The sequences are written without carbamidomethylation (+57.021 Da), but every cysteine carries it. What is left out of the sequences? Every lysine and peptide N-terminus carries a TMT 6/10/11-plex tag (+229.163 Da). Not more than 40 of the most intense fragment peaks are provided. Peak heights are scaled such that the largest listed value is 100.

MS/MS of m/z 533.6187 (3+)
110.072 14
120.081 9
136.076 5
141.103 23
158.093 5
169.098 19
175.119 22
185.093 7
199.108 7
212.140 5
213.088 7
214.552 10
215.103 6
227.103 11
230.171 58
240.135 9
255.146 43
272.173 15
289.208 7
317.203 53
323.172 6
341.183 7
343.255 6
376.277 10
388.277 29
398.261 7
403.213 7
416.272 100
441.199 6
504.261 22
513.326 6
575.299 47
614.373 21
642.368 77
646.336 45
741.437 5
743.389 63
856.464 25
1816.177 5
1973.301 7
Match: SVPEVDPAATMPR (0.99)
Modifications: only the fixed ones
Formula: C66[13C]4H116N17[15N]O22S
Monoisotopic mass: 1597.8337 Da
Cleavages seen: 12 of 12
Species: Homo sapiens
Observed mass: 1597.834 Da
Matched peaks:
  141.103 internal PA-CO
  158.093 y1-NH3
  169.098 internal PA
  175.119 y1
  185.093 internal DP-CO
  199.108 internal PE-CO
  213.088 internal DP
  215.103 internal VD
  227.103 internal PE
  230.171 cleaved tag
  240.135 internal PAA
  255.146 y2-NH3
  272.173 y2
  289.208 a1
  317.203 b1
  341.183 internal PAAT
  388.277 a2
  398.261 b2-H2O
  403.213 y3
  416.272 b2
  441.199 internal PEVD
  504.261 y4
  513.326 b3
  575.299 y5
  614.373 a4
  642.368 b4
  646.336 y6
  741.437 b5
  743.389 y7
  856.464 b6

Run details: Organism(s): Homo sapiens. The sample: strain: iPSC line with NKX2-1 GFP and SFTPC tdTomato reporters; material: iPSC-derived alveolar epithelial type 2 cells; genotype: doxycycline-inducible KRAS G12D in AAVS1; extract: whole proteome; tmt mix: doxycycline vs vehicle. Digestion: trypsin. Measurements were performed with Q Exactive HF-X as the instrument. Peaks come from MaxQuant's processed lists, in which most multiply charged fragments are given as 1+.